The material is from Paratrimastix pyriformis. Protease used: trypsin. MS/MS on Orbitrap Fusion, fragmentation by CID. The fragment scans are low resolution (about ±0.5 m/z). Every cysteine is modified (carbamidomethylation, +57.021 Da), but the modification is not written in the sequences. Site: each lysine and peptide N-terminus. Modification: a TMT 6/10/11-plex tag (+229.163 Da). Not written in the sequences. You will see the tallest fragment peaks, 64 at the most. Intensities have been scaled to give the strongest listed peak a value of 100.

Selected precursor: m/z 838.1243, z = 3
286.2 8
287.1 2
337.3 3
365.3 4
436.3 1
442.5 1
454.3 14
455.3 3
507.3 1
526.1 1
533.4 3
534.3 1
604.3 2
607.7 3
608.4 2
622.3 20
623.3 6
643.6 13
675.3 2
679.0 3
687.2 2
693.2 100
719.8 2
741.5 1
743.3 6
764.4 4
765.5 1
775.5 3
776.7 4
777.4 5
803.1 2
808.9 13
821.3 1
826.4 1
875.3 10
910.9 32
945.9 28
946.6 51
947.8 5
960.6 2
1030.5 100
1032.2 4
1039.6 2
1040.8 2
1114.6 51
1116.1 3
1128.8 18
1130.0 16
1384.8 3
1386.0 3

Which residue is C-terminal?
A (alanine).

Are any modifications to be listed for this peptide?
No modification to report.

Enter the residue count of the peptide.
Peptide length = 24 residues.

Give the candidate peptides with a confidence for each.
FASHPNPAYAVPAPVAAPAPAPVA - 0.99

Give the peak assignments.
693.2	y8
1030.5	b19++
910.9	b16++
945.9	b17++
622.3	y7
1128.8	y13
454.3	y5
643.6	b10++
875.3	b15++
286.2	y3
623.3	y7 13C
764.4	y9
776.7	b13++
1384.8	b11
455.3	y5 13C
607.7	b9++
1386.0	b11 13C
765.5	y9 13C

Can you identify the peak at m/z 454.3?
That's y5 at m/z 454.3, in other words the last 5 residues (PAPVA), charge 1+.